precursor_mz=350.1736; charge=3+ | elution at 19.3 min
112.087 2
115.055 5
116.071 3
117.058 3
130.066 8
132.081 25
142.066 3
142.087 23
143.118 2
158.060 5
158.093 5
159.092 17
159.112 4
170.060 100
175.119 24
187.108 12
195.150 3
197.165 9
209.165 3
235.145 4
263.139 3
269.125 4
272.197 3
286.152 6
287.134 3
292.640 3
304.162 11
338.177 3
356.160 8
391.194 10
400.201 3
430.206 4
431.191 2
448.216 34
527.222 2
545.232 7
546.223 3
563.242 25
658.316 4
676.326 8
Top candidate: WK(+58.01)IDGSER
Posterior probability: 0.70
Competing matches: anything else, 0.30
Peak labels:
112.087 2 immonium R-NH3
115.055 5 unassigned
116.071 3 unassigned
117.058 3 unassigned
130.066 8 unassigned
132.081 25 unassigned
142.066 3 unassigned
142.087 23 unassigned
143.118 2 unassigned
158.060 5 unassigned
158.093 5 y1-NH3
159.092 17 immonium W
159.112 4 unassigned
170.060 100 unassigned
175.119 24 y1
187.108 12 unassigned
195.150 3 unassigned
197.165 9 unassigned
209.165 3 unassigned
235.145 4 unassigned
263.139 3 unassigned
269.125 4 unassigned
272.197 3 unassigned
286.152 6 y2-H2O
287.134 3 y2-NH3
292.640 3 b4-NH3++
304.162 11 y2
338.177 3 unassigned
356.160 8 b2-NH3
391.194 10 y3
400.201 3 unassigned
430.206 4 y4-H2O
431.191 2 y4-NH3
448.216 34 y4
527.222 2 unassigned
545.232 7 y5-H2O
546.223 3 unassigned
563.242 25 y5
658.316 4 b5
676.326 8 y6

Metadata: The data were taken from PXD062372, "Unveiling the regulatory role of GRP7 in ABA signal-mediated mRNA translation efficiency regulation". Sample organism: Arabidopsis thaliana. Experimental condition: material: seedlings, 3 days old; strain: Col-0; genotype: pACTIN2::FLAG-eL18y transgenic; extract: anti-FLAG immunoprecipitate; method: in-gel digest, nanoLC-MS/MS Q Exactive. The proteins underwent trypsin digestion. Frag. method: HCD.